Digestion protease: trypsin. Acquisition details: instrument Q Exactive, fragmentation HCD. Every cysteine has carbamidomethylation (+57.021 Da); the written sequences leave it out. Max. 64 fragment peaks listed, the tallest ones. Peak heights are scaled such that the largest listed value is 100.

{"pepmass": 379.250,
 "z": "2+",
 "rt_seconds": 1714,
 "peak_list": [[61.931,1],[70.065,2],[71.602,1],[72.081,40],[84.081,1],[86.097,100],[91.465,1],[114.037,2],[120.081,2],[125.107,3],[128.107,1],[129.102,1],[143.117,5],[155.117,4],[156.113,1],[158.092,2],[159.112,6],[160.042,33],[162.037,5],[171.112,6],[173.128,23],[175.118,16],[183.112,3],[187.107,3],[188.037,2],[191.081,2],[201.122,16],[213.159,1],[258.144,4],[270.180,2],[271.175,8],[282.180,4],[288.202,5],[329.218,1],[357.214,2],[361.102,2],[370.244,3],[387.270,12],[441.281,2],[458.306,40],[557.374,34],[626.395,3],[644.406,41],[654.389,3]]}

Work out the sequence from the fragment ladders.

Precursor m/z = 379.250, charge = 2+, neutral mass = 756.485 Da.

The y ions, taken from the C-terminus, build up from water plus a proton (19.018):
y1 175.118: +156.100 = R
y2 288.202: +113.084 = L/I
y3 387.270: +99.068 = V
y4 458.306: +71.036 = A
y5 557.374: +99.068 = V
y6 644.406: +87.032 = S
From the last y ion up to MH+: 113.09 = L/I

Answer: the peptide is LSVAVLR, with calculated mass 756.486 Da. The steps do not tell L from I, so the letters chosen there are not shown by the ladders.

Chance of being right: 0.99
Peak identities:
mz,ion
72.081,Imm-V
86.097,Imm-L/I
143.117,int VA-CO
158.092,y(1)-NH3
159.112,int SV-CO
171.112,int VA
173.128,a(2)
175.118,y(1)
183.112,b(2)-H2O
187.107,int SV
201.122,b(2)
213.159,int VL
258.144,int SVA
270.180,int VAV
271.175,y(2)-NH3
282.180,b(3)-H2O
288.202,y(2)
357.214,int SVAV
370.244,precursor-H2O++
387.270,y(3)
441.281,y(4)-NH3
458.306,y(4)
557.374,y(5)
626.395,y(6)-H2O
644.406,y(6)